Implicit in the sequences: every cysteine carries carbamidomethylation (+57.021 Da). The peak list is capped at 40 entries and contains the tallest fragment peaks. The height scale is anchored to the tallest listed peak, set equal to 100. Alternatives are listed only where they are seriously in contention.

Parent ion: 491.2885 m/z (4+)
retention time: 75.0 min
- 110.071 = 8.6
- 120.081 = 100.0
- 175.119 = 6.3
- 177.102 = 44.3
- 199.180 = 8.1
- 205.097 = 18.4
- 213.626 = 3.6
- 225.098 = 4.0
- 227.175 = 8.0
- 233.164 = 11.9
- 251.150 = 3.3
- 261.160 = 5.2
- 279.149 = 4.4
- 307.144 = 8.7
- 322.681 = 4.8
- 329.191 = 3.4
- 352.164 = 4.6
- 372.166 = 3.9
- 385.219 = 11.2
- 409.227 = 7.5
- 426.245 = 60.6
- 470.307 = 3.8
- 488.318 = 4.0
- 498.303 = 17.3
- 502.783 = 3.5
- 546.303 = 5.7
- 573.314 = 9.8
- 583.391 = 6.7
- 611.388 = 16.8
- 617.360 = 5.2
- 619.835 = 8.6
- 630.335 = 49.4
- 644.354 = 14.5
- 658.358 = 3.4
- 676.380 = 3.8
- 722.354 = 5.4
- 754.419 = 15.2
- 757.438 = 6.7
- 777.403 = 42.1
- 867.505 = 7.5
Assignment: RVELLIFSHLHELSLR (99%)
Modified residues: none; Formula: C90H148N26O23; Precursor mass error: +1.9 ppm; Explained intensity: 41%; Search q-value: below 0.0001; Protein match: ATP-binding cassette sub-family B member 6 (ABCB6, Q9NP58); Location: 344-359; Protein's organism: Homo sapiens; Order not shown by the fragments: R1-E3, L13-L15
Peak labels:
- 110.071 = 8.6 Imm-H
- 120.081 = 100.0 b2-NH3 2+
- 175.119 = 6.3 y1
- 177.102 = 44.3 ?
- 199.180 = 8.1 ?
- 205.097 = 18.4 ?
- 213.626 = 3.6 ?
- 225.098 = 4.0 ?
- 227.175 = 8.0 ?
- 233.164 = 11.9 ?
- 251.150 = 3.3 ?
- 261.160 = 5.2 ?
- 279.149 = 4.4 ?
- 307.144 = 8.7 ?
- 322.681 = 4.8 ?
- 329.191 = 3.4 ?
- 352.164 = 4.6 ?
- 372.166 = 3.9 internal-FSH
- 385.219 = 11.2 b3
- 409.227 = 7.5 ?
- 426.245 = 60.6 ?
- 470.307 = 3.8 y4-H2O
- 488.318 = 4.0 y4
- 498.303 = 17.3 b4
- 502.783 = 3.5 y8 2+
- 546.303 = 5.7 y9 2+
- 573.314 = 9.8 ?
- 583.391 = 6.7 a5
- 611.388 = 16.8 b5
- 617.360 = 5.2 y5
- 619.835 = 8.6 y10 2+
- 630.335 = 49.4 ?
- 644.354 = 14.5 ?
- 658.358 = 3.4 ?
- 676.380 = 3.8 y11 2+
- 722.354 = 5.4 ?
- 754.419 = 15.2 y6
- 757.438 = 6.7 ?
- 777.403 = 42.1 ?
- 867.505 = 7.5 y7
Likely co-fragmented peptide: GFFGFPGPR (2+), giving 205.097 = b2; 329.191 = y3; 352.164 = b3; 426.245 = y4; 573.314 = y5; 630.335 = y6; 777.403 = y7

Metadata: The sample under study is from Homo sapiens. Experimental condition: strain: VCaP; material: prostate cancer cell line. The enzyme used for digestion was trypsin. Data were collected with HCD fragmentation on Q Exactive Plus.